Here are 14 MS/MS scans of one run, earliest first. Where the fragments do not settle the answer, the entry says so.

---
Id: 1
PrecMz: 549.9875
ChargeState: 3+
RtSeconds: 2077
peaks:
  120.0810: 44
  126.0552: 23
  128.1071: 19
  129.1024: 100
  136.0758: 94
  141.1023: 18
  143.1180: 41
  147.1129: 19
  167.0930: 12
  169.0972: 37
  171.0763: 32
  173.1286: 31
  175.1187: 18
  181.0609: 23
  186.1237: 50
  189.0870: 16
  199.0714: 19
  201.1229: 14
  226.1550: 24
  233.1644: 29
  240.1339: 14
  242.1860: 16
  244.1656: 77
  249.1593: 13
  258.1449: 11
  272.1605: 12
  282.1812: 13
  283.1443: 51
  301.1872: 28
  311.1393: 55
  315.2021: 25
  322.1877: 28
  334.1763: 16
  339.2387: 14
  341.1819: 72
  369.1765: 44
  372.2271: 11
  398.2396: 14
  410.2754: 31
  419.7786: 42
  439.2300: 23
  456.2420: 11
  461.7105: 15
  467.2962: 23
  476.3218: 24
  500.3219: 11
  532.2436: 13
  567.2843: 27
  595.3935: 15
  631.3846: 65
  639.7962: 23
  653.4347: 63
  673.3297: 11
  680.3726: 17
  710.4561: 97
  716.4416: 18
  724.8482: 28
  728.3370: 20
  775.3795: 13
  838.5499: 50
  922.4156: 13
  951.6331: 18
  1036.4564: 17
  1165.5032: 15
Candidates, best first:
#1 ESGLYFIKPLK(cam)APK	likely
Marked peaks:
120.0810 immonium F
129.1024 y1-18
136.0758 immonium Y
147.1129 y1
189.0870 a2
199.0714 b2-18
226.1550 y2-18
240.1339 internal SGL-18
244.1656 y2
258.1449 internal SGL
315.2021 y3
334.1763 internal GLY
339.2387 internal IKP
369.1765 b4-18
419.7786 y7^2
467.2962 internal PLK(cam)A
476.3218 y8^2
500.3219 y4
532.2436 b5-18
631.3846 y10^2
710.4561 y6
716.4416 y12^2
838.5499 y7
951.6331 y8

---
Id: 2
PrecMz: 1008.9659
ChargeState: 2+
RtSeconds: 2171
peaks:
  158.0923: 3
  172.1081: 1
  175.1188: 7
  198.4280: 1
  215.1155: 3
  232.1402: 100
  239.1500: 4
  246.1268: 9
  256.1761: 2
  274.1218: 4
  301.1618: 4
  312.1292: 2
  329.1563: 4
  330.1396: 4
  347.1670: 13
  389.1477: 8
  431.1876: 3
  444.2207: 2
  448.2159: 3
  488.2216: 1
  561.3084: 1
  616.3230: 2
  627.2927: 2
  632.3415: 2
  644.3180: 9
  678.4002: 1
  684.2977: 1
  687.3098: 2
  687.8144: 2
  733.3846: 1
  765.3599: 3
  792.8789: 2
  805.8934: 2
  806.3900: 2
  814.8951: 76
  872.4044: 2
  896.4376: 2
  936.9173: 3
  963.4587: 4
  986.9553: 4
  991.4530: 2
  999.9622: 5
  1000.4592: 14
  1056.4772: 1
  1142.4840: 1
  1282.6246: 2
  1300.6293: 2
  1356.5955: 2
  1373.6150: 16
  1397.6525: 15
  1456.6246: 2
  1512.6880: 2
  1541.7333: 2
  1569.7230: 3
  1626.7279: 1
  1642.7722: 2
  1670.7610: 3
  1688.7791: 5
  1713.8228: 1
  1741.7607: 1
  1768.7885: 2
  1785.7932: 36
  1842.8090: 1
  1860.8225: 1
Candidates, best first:
#1 C(cam)IDVRPGYC(cam)YTALTN(deam)GR	near certain
Marked peaks:
158.0923 y1-17
175.1188 y1
215.1155 y2-17
232.1402 y2
246.1268 a2
256.1761 internal VR
274.1218 b2
329.1563 y3-18
330.1396 y3-17
347.1670 y3
389.1477 b3
431.1876 y4-17
448.2159 y4
488.2216 b4
616.3230 a5
627.2927 b5-17
632.3415 y6
644.3180 b5
684.2977 b11-18^2
687.3098 y12^2
687.8144 y12^2 isotope
733.3846 y7
765.3599 y13^2
805.8934 y14-18^2
806.3900 y14-17^2
814.8951 y14^2
872.4044 y15^2
896.4376 y8
999.9622 precursor-18^2
1000.4592 precursor-17^2
1056.4772 y9
1356.5955 y12-17
1373.6150 y12
1456.6246 b12
1512.6880 y13-17
1569.7230 b13
1642.7722 a14
1670.7610 b14
1785.7932 b15
1842.8090 b16

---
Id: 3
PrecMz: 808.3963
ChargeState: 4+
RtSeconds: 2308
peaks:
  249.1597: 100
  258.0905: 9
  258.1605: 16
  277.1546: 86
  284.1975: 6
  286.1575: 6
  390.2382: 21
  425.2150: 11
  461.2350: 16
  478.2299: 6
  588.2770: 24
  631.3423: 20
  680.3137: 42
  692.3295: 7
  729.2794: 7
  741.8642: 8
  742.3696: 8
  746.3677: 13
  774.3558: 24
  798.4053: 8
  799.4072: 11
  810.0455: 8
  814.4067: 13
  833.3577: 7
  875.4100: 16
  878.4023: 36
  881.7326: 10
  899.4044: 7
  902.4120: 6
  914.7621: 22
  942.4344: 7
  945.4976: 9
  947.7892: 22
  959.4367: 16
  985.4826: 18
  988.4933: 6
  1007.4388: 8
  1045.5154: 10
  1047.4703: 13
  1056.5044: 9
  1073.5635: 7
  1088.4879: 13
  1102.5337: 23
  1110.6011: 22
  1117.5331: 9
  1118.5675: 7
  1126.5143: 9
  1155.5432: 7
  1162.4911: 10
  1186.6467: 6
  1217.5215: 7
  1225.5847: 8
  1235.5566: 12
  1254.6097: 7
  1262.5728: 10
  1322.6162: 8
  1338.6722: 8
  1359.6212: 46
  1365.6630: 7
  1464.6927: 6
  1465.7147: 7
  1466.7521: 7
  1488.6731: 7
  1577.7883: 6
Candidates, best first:
#1 YLIVVTDGH(cam)PLEGYKEPC(cam)GGLEDAVNEAK	toss-up
#2 YLIVVTDGHPLEGYK(cam)EPC(cam)GGLEDAVNEAK	long shot
#3 YLIVVTDGHPLE(cam)GYKEPC(cam)GGLEDAVNEAK	long shot
The site of the modification is ambiguous.
Marked peaks (best match):
249.1597 a2
258.0905 internal PC(cam)
277.1546 b2
390.2382 b3
461.2350 y4
478.2299 internal EGYK
631.3423 y6
680.3137 y13^2
746.3677 y7
875.4100 y8
881.7326 y24^3
914.7621 y25^3
947.7892 y26^3
985.4826 y27^3
988.4933 y9
1045.5154 y10
1056.5044 b18-17^2
1102.5337 y11
1262.5728 y12
1359.6212 y13
1488.6731 y14

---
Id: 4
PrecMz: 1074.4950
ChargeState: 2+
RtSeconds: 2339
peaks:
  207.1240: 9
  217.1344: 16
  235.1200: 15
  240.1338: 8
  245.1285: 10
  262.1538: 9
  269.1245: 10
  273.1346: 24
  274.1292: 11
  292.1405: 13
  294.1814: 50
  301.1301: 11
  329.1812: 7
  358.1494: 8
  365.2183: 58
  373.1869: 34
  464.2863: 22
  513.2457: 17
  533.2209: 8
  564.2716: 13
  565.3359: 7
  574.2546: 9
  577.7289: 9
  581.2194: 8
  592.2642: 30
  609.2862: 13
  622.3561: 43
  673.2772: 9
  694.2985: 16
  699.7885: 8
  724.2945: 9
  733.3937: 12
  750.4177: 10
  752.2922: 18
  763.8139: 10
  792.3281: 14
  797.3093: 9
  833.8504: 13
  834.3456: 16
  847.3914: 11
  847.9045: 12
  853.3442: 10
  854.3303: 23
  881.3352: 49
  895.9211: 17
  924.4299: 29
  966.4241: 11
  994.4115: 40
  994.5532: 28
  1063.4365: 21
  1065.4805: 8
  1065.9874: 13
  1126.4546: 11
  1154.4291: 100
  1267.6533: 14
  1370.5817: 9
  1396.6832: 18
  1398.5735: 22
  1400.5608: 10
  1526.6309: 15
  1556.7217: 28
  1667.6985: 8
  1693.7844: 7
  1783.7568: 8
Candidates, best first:
#1 (cam)-GWGPHC(cam)EIC(cam)PFQGTVAFK	toss-up
Marked peaks:
207.1240 internal PH-28
217.1344 internal PF-28
235.1200 internal PH
245.1285 internal PF
273.1346 a2
292.1405 internal GPH
294.1814 y2
301.1301 b2
329.1812 internal GTVA
358.1494 b3
365.2183 y3
373.1869 internal PFQ
464.2863 y4
533.2209 internal C(cam)PFQ
564.2716 a5
565.3359 y5
574.2546 b5-18
577.7289 b9^2
592.2642 b5
622.3561 y6
699.7885 b11^2
724.2945 a6
733.3937 y7-17
750.4177 y7
752.2922 b6
763.8139 b12^2
792.3281 b13^2
797.3093 internal PHC(cam)EIC(cam)
833.8504 b14-18^2
834.3456 b14-17^2
847.3914 y14^2
853.3442 a7
881.3352 b7
895.9211 y15^2
924.4299 y16^2
966.4241 a8
994.4115 b8
1065.4805 precursor-18^2
1065.9874 precursor-17^2
1267.6533 y11
1370.5817 a11
1396.6832 y12
1398.5735 b11
1526.6309 b12
1556.7217 y13
1693.7844 y14
1783.7568 b15

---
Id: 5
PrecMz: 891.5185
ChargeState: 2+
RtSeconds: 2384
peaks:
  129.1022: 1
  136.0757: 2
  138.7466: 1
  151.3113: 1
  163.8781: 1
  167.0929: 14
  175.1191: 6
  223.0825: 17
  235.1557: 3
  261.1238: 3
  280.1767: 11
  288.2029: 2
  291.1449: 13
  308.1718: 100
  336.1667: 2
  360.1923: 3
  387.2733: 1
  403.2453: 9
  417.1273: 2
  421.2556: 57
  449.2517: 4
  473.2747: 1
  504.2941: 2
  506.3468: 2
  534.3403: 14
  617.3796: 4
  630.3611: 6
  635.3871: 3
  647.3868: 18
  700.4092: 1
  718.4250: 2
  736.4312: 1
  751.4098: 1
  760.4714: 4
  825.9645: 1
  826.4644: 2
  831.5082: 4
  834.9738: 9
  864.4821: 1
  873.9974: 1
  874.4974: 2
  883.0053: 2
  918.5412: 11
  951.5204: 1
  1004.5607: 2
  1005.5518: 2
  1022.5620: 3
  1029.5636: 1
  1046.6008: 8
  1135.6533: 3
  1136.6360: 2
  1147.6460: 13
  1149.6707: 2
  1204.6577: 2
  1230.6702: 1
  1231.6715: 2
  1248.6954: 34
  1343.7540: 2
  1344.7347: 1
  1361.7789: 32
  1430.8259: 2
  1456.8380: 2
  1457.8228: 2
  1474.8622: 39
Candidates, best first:
#1 IH(cam)LITTQSAIPYVLR	likely
Marked peaks:
136.0757 immonium Y
175.1191 y1
261.1238 internal PY
280.1767 a2
288.2029 y2
308.1718 b2
360.1923 internal PYV
387.2733 y3
403.2453 b3-18
421.2556 b3
473.2747 internal IPYV
506.3468 a4
534.3403 b4
617.3796 b5-18
630.3611 y5-17
635.3871 b5
647.3868 y5
718.4250 b6-18
736.4312 b6
760.4714 y6
825.9645 y14-18^2
826.4644 y14-17^2
831.5082 y7
834.9738 y14^2
883.0053 precursor-17^2
918.5412 y8
951.5204 b8
1004.5607 b9-18
1022.5620 b9
1029.5636 y9-17
1046.6008 y9
1135.6533 b10
1147.6460 y10
1231.6715 y11-17
1248.6954 y11
1361.7789 y12
1457.8228 y13-17
1474.8622 y13

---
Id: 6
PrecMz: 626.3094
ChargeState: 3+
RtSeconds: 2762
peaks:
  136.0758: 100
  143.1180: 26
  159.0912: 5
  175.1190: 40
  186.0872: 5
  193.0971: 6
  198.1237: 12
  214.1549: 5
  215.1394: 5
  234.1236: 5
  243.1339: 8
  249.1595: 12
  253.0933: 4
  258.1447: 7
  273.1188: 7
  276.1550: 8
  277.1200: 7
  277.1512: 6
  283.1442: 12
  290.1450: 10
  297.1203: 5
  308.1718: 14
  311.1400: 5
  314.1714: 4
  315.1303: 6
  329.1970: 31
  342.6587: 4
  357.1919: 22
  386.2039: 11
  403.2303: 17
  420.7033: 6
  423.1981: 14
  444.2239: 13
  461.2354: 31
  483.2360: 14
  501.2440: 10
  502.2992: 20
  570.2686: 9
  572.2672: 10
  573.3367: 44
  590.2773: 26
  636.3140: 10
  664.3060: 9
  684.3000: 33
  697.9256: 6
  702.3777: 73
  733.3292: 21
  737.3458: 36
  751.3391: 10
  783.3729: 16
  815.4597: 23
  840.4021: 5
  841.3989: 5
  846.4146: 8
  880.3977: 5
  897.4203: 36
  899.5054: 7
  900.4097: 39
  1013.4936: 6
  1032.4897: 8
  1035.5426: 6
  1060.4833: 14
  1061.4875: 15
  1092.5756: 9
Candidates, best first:
#1 (cam)-LWSGYSLLYFEGQEK	likely
Marked peaks:
136.0758 immonium Y
143.1180 a1
159.0912 immonium W
186.0872 internal GQ
258.1447 y2-18
276.1550 y2
277.1200 internal FE
283.1442 internal YF-28
297.1203 internal EGQ-18
311.1400 internal YF
315.1303 internal EGQ
329.1970 a2
357.1919 b2
386.2039 y3-18
444.2239 b3
461.2354 y4
483.2360 b4-18
501.2440 b4
572.2672 y5-18
590.2773 y5
636.3140 a5
664.3060 b5
733.3292 b6-18
737.3458 y6
751.3391 b6
846.4146 b7-18
900.4097 y7
1013.4936 y8

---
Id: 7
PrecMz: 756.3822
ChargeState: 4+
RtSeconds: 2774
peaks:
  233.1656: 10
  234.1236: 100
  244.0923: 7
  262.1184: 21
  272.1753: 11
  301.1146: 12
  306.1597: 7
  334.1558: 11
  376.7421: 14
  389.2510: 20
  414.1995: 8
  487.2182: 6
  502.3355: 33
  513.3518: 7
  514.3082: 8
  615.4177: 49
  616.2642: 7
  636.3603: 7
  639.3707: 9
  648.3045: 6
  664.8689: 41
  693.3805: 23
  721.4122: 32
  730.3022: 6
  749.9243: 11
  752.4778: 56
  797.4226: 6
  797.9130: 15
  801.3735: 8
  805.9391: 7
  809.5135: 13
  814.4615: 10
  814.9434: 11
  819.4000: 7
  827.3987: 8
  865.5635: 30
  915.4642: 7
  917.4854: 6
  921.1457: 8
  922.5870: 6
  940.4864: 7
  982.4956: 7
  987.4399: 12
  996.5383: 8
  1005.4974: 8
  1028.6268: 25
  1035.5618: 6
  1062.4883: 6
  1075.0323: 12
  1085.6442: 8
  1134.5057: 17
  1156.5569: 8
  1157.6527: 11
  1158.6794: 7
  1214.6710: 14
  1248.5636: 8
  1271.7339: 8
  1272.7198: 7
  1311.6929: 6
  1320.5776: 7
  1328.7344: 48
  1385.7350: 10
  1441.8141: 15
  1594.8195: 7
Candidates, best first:
#1 (cam)-GFGSLNDKGEGEFWLGNEYLHLLTLR	toss-up
#2 GFGSLNDKGE(cam)GEFWLGNEYLHLLTLR	long shot
#3 GFGSLNDKGEGE(cam)FWLGNEYLHLLTLR	long shot
The site of the modification is ambiguous.
Marked peaks (best match):
234.1236 a2
244.0923 internal NE
262.1184 b2
301.1146 internal GNE
306.1597 internal FW-28
334.1558 internal FW
376.7421 y6^2
389.2510 y3
414.1995 internal LGNE
502.3355 y4
615.4177 y5
616.2642 b6-17
636.3603 y10^2
664.8689 y11^2
721.4122 y12^2
752.4778 y6
797.4226 y20^3
805.9391 y13-17^2
814.4615 y13^2
865.5635 y7
921.1457 y24^3
1028.6268 y8
1062.4883 b10
1157.6527 y9
1248.5636 b12
1311.6929 y11-17
1328.7344 y11
1441.8141 y12

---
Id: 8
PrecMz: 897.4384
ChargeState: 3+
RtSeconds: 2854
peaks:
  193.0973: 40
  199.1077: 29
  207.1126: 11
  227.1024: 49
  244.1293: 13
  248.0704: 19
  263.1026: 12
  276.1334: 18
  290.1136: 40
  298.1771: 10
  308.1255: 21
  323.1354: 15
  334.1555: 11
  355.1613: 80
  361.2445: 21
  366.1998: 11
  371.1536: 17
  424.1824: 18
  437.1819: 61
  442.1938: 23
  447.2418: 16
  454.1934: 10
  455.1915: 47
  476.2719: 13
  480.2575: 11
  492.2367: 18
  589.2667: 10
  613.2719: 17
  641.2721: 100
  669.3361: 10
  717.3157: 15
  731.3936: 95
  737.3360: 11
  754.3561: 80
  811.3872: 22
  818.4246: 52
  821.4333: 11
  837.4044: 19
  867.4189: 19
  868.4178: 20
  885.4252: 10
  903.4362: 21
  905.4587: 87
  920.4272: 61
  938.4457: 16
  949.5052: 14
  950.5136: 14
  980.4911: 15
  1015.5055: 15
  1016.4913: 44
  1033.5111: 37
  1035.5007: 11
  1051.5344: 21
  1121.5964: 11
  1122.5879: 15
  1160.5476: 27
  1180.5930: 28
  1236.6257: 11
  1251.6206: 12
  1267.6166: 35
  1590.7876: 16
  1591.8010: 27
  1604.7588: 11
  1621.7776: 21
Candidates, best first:
#1 (cam)-YSFWLTTIPEQSFQSSPSADTLK	likely
Marked peaks:
193.0973 a1
199.1077 internal PE-28
227.1024 internal PE
276.1334 internal FQ
290.1136 b2-18
308.1255 b2
334.1555 internal FW
355.1613 internal PEQ
361.2445 y3
366.1998 y7^2
371.1536 internal PSAD
437.1819 b3-18
442.1938 internal PEQS
447.2418 internal FWL
455.1915 b3
476.2719 y4
641.2721 b4
717.3157 internal PEQSFQ
731.3936 y7
754.3561 b5
811.3872 y15^2
818.4246 y8
905.4587 y9
938.4457 b7-18
1015.5055 y10-18
1016.4913 y10-17
1033.5111 y10
1051.5344 b8-18
1180.5930 y11
1267.6166 y12
1621.7776 y15

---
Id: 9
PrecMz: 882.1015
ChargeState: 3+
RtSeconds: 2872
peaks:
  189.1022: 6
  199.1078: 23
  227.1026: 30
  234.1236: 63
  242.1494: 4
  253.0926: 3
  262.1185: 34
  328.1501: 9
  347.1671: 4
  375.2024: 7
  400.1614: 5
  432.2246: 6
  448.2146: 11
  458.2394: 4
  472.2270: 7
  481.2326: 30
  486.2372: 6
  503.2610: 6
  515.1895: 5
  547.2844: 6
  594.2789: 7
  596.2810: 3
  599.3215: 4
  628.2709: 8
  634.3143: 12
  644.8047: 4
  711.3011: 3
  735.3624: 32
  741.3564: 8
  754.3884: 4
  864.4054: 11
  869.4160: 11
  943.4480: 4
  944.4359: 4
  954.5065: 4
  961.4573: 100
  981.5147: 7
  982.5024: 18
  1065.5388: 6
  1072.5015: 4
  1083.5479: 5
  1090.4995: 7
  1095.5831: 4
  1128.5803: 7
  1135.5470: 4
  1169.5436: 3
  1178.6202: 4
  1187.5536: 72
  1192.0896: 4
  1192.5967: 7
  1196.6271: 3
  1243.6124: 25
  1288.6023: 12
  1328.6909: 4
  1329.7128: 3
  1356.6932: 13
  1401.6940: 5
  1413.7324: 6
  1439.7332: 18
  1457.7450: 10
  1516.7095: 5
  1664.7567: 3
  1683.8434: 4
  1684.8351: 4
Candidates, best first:
#1 (cam)-GFLGALLDHFDITPEPETSVTGDR	toss-up
Marked peaks:
199.1078 internal TP
227.1026 internal PE
234.1236 a2
242.1494 internal LGA
253.0926 internal DH
262.1185 b2
328.1501 internal TPE
347.1671 y3
375.2024 b3
400.1614 internal DHF
432.2246 b4
448.2146 y4
472.2270 y9-18^2
481.2326 y9^2
503.2610 b5
515.1895 internal DHFD
547.2844 y5
594.2789 y11^2
634.3143 y6
644.8047 y12^2
735.3624 y7
864.4054 y8
943.4480 y9-18
944.4359 y9-17
961.4573 y9
981.5147 b9
1090.4995 y10
1128.5803 b10
1135.5470 y21^2
1169.5436 y11-18
1187.5536 y11
1192.0896 y22^2
1192.5967 y22^2 isotope
1243.6124 b11
1288.6023 y12
1328.6909 a12
1356.6932 b12
1401.6940 y13
1439.7332 b13-18
1457.7450 b13
1516.7095 y14
1683.8434 b15
1684.8351 b15 isotope

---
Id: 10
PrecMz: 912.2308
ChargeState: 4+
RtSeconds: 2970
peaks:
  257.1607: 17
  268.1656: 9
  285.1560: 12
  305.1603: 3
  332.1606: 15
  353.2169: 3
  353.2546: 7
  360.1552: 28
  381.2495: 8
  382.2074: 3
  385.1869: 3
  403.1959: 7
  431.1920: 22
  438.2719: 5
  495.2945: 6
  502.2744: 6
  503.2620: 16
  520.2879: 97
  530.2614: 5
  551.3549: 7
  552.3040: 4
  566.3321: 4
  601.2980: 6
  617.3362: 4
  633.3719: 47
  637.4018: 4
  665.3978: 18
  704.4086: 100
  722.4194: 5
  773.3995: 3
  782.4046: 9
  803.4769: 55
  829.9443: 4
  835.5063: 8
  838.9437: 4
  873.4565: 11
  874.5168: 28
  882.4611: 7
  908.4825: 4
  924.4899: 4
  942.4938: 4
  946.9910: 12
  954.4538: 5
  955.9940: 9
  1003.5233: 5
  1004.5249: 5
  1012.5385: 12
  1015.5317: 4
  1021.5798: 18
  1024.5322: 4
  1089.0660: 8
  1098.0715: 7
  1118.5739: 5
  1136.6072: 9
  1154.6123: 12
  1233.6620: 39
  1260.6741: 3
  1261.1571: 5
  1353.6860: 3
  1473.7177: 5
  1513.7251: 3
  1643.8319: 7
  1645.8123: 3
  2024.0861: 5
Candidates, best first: unknown

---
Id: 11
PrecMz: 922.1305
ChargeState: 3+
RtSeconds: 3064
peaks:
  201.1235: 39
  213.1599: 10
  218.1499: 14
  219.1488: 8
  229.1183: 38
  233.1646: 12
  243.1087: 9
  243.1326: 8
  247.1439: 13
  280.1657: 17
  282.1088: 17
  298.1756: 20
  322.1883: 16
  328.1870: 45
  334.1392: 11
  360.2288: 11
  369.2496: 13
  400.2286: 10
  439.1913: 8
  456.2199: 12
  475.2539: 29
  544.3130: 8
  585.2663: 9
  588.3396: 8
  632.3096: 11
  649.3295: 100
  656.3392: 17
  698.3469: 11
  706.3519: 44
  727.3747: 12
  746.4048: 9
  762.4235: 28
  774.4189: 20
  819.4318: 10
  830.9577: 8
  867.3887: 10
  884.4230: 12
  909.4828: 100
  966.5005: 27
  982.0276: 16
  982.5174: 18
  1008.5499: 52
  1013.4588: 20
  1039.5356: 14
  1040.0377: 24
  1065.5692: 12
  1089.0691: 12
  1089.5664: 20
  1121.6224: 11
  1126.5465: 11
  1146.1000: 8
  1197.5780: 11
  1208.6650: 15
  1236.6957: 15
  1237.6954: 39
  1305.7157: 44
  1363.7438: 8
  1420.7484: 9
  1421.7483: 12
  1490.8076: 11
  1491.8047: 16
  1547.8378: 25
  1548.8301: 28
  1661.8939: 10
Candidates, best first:
#1 AANQAELE(cam)EIAFDPSLVFIPTEFR	likely
#2 AANQAELEE(cam)IAFDPSLVFIPTEFR	long shot
The site of the modification is ambiguous.
Marked peaks (best match):
280.1657 internal PSL-18
298.1756 internal PSL
322.1883 y2
334.1392 internal AFD
360.2288 internal LVF
439.1913 b5-17
456.2199 b5
544.3130 internal PSLVF
585.2663 b6
632.3096 y5-17
649.3295 y5
698.3469 b7
762.4235 y6
867.3887 b8-17
884.4230 b8
909.4828 y7
1008.5499 y8
1013.4588 b9
1121.6224 y9
1126.5465 b10
1146.1000 y19-18^2
1197.5780 b11
1208.6650 y10
1305.7157 y11
1420.7484 y12
1421.7483 y12 isotope

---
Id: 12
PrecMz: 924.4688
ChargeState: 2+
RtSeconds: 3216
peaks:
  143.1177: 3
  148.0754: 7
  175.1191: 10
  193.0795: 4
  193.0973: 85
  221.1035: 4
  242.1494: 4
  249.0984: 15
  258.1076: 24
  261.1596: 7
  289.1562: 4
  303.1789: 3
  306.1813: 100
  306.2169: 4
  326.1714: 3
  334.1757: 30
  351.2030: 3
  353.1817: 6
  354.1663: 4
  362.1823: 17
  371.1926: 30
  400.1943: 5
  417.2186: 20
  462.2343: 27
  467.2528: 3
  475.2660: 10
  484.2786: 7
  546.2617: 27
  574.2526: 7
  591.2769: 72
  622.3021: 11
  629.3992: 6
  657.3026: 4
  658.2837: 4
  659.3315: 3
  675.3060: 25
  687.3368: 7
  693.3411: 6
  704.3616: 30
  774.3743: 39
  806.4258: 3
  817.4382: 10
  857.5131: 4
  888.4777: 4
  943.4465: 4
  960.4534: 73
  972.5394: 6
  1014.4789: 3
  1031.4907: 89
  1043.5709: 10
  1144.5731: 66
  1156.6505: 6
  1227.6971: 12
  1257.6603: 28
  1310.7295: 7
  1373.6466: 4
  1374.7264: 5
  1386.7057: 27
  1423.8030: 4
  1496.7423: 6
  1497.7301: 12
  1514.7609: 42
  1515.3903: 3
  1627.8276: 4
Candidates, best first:
#1 (cam)-YLQELLAWVEENQR	toss-up
Marked peaks:
175.1191 y1
193.0973 a1
242.1494 internal LQ
258.1076 internal QE
303.1789 y2
306.1813 a2
334.1757 b2
353.1817 internal LQE-18
371.1926 internal LQE
400.1943 y3-17
417.2186 y3
462.2343 b3
484.2786 internal LQEL
546.2617 y4
574.2526 b4-17
591.2769 b4
658.2837 y5-17
675.3060 y5
687.3368 b5-17
704.3616 b5
774.3743 y6
817.4382 b6
888.4777 b7
960.4534 y7
1031.4907 y8
1144.5731 y9
1257.6603 y10
1386.7057 y11
1496.7423 y12-18
1497.7301 y12-17
1514.7609 y12

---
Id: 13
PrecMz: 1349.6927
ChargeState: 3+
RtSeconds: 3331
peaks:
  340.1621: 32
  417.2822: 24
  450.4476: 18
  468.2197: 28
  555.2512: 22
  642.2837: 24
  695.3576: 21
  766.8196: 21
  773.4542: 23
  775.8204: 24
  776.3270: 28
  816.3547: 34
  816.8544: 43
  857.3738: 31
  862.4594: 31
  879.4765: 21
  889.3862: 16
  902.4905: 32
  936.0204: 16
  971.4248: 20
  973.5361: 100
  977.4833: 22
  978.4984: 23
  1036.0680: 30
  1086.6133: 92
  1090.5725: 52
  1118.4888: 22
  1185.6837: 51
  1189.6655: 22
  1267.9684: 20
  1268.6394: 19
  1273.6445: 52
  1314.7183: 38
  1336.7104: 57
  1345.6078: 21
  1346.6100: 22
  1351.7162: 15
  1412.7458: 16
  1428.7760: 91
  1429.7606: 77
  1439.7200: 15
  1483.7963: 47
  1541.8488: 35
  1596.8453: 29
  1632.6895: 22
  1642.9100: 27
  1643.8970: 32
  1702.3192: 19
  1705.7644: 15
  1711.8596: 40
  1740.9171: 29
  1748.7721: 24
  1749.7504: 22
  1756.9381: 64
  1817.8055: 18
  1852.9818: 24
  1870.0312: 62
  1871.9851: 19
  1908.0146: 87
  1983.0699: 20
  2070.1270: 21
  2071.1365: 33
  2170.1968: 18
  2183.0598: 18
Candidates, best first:
#1 NLPGGQQSSSQNFSEDTVVSILNTINEVIAENLEAAKK selected as M+2	likely
#2 NLPGGQQSSSQNFSEDTVVSILN(deam)TINEVIAENLEAAKK selected as M+1	long shot
Either deamidation, or the instrument picked a heavier isotope.
Marked peaks (best match):
340.1621 internal PGGQ
417.2822 y4
468.2197 internal PGGQQ
555.2512 internal PGGQQS
695.3576 b7
773.4542 y7
902.4905 y8
973.5361 y9
1086.6133 y10
1185.6837 y11
1314.7183 y12
1345.6078 b13
1346.6100 b13 isotope
1428.7760 y13
1541.8488 y14
1642.9100 y15
1756.9381 y16
1852.9818 y17-17
1870.0312 y17
2070.1270 y19
2071.1365 y19 isotope

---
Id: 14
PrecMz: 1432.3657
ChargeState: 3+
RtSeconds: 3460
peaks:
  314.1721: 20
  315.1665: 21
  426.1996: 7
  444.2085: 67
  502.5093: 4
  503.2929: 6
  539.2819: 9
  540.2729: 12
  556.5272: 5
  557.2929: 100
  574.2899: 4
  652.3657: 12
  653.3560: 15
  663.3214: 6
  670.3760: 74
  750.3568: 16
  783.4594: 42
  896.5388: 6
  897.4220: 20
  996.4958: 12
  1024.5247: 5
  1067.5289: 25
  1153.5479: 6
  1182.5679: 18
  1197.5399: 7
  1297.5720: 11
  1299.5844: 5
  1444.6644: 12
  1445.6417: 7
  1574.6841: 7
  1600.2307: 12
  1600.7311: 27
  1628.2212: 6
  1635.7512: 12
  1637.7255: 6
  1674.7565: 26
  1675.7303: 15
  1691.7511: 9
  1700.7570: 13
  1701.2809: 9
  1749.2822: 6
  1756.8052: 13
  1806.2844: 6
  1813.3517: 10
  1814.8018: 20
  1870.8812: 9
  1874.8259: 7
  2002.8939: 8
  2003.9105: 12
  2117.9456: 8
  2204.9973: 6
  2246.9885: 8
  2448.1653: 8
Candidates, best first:
#1 (cam)-SVAELLIIEAPTEFVEHLEDQTVTEFDDAVFSC(cam)QLSR	likely
Marked peaks:
314.1721 internal AEL
315.1665 b3
426.1996 b4-18
444.2085 b4
503.2929 y4
539.2819 b5-18
557.2929 b5
574.2899 internal PTEFV
652.3657 b6-18
663.3214 y5
670.3760 b6
750.3568 y6
783.4594 b7
896.5388 b8
897.4220 y7
996.4958 y8
1067.5289 y9
1182.5679 y10
1297.5720 y11
1444.6644 y12
1600.2307 y27^2
1600.7311 y27^2 isotope
1635.7512 y28^2
1674.7565 y14
1691.7511 y29-17^2
1756.8052 y30^2
1813.3517 y31^2
2002.8939 y17
2003.9105 y17 isotope
2117.9456 y18
2246.9885 y19

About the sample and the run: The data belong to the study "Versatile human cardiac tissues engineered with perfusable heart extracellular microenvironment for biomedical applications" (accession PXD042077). Sample origin: Sus scrofa domesticus. Experimental condition: material: decellularized heart extracellular matrix hydrogel. The protease here was trypsin. For these measurements the instrument was Q Exactive HF and fragmentation was done by HCD.